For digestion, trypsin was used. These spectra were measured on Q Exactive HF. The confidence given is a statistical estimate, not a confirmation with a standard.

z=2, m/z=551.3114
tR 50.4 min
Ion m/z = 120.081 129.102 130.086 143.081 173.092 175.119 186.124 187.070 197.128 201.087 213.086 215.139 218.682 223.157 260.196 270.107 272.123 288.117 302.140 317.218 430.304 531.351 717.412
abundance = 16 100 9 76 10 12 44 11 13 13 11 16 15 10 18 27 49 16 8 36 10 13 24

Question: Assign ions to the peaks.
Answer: 260.196: y2+ +KL, 317.218: y3+ +G, 430.304: y4+ +L, 531.351: y5+ +T, 717.412: y7+ +GE, 143.081: b2+ +AA, 272.123: b3+ +E, 173.092: int. AE-CO, 186.124: int. GK, 187.070: int. GE, 197.128: int. TL-H2O, 201.087: int. AE, 215.139: int. TL, 270.107: int. GET-H2O, 288.117: int. GET

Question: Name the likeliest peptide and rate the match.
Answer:
* AAELGETLGKL, very strong

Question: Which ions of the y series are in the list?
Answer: y2, y3, y4, y5 and y7.

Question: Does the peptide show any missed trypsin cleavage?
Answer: It contains 1, located after K10.

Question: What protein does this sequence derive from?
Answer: Pyrroline-5-carboxylate reductase (Aud_005393, A0A8E0UX17, Aspergillus udagawae), residues 274 to 284; number of other genes with the same peptide: 6.

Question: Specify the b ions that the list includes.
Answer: b2 and b3.